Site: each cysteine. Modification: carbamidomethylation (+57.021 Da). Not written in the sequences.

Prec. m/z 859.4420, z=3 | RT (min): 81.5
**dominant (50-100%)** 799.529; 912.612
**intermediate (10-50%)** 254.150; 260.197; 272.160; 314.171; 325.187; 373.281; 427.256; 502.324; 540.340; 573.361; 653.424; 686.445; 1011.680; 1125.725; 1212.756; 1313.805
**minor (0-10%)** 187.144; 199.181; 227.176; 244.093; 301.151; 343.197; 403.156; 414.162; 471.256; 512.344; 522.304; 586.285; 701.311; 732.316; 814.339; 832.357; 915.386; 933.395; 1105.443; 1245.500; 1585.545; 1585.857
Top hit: VATAQDDMTGDGTTSNVLLIAELLK [0.99]
Modified residues: none
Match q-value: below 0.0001
Source protein: Putative chaperonin containing t-complex protein 1, zeta subunit, tcpz (G4V5L4)
Protein positions: 80-104
Protein's organism: Schistosoma mansoni
Measured neutral mass: 2575.304 Da
Order taken from the database: V1-T3, G10-D11, G12-T13, L24-K25
Matched peaks:
m/z 187.14: y3++
m/z 199.18: LL-CO internal
m/z 227.18: LL internal
m/z 244.09: QD internal
m/z 254.15: b3-H2O
m/z 260.20: y2
m/z 272.16: b3
m/z 301.15: TAQ internal
m/z 314.17: IAE internal
m/z 325.19: b4-H2O
m/z 343.20: b4
m/z 373.28: y3
m/z 427.26: LIAE internal
m/z 471.26: b5
m/z 502.32: y4
m/z 573.36: y5
m/z 586.29: b6
m/z 686.45: y6
m/z 701.31: b7
m/z 799.53: y7
m/z 814.34: b8-H2O
m/z 832.36: b8
m/z 912.61: y8
m/z 915.39: b9-H2O
m/z 933.40: b9
m/z 1011.68: y9
m/z 1105.44: b11
m/z 1125.73: y10
m/z 1212.76: y11
m/z 1245.50: b13-H2O
m/z 1313.81: y12

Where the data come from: The sample comes from Schistosoma mansoni. Sample details: material: esophageal fragment; time: adult, 45 days after mouse infection. Protease: trypsin.